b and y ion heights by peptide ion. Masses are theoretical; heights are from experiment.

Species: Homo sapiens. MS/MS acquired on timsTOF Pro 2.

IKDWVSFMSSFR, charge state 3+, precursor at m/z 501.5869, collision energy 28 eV
[322.187, 63] y2
[409.219, 54] y3
[496.251, 100] y4
[543.293, 26] b4
[627.292, 61] y5
[642.361, 58] b5
[729.393, 40] b6
[774.360, 82] y6
[861.392, 81] y7
[876.461, 48] b7

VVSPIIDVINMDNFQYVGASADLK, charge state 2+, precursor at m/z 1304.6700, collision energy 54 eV
[375.224, 84] y3
[446.261, 41] y4
[496.313, 54] b5
[533.293, 100] y5
[609.397, 52] b6
[661.352, 74] y7
[724.424, 56] b7
[760.420, 41] y8
[823.492, 32] b8
[923.483, 40] y9
[936.576, 33] b9
[1050.619, 12] b10
[1051.542, 60] y10
[1181.660, 16] b11
[1198.610, 38] y11
[1296.687, 46] b12
[1672.764, 24] y15

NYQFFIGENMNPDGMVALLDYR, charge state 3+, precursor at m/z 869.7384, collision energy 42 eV
[278.114, 46] b2
[338.182, 63] y2
[406.172, 50] b3
[453.209, 34] y3
[553.241, 58] b4
[566.293, 92] y4
[625.316, 84] y11++
[679.377, 37] y5
[682.337, 36] y12++
[700.309, 100] b5
[750.414, 98] y6
[804.879, 42] y14++
[813.393, 36] b6
[849.483, 51] y7
[869.400, 5] y15++
[870.414, 13] b7
[897.911, 34] y16++
[954.453, 58] y17++
[980.523, 40] y8
[999.457, 40] b8
[1027.987, 48] y18++
[1037.545, 31] y9
[1113.500, 24] b9
[1152.572, 39] y10
[1165.551, 43] y20++
[1244.541, 32] b10
[1249.625, 55] y11
[1358.583, 22] b11
[1363.667, 6] y12

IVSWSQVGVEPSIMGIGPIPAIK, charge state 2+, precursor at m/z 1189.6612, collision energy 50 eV
[260.197, 40] y2
[300.192, 34] b3
[331.234, 39] y3
[428.287, 98] y4
[486.271, 29] b4
[541.371, 26] y5
[573.303, 24] b5
[638.424, 48] y6
[695.445, 61] y7
[701.362, 42] b6
[800.430, 100] b7
[808.529, 14] y8
[857.452, 35] b8
[865.551, 37] y9
[956.520, 96] b9
[996.591, 17] y10
[1085.563, 67] b10
[1109.675, 21] y11
[1182.615, 14] b11
[1196.707, 21] y12
[1269.647, 15] b12
[1293.760, 42] y13
[1382.731, 16] b13
[1422.802, 37] y14
[1513.772, 3] b14
[1521.871, 12] y15
[1578.892, 26] y16
[1677.961, 15] y17
[1683.877, 19] b16

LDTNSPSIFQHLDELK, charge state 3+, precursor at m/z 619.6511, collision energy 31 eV
[229.118, 22] b2
[330.166, 54] b3
[444.209, 19] b4
[504.266, 14] y4
[515.272, 37] y8++
[531.241, 23] b5
[615.330, 60] y10++
[617.350, 12] y5
[663.856, 22] y11++
[707.372, 23] y12++
[715.326, 16] b7
[754.409, 26] y6
[764.394, 36] y13++
[814.918, 100] y14++
[872.431, 51] y15++
[882.468, 20] y7
[1029.536, 26] y8
[1142.620, 12] y9
[1229.652, 16] y10
[1240.596, 19] b11
[1326.705, 13] y11
[1527.780, 3] y13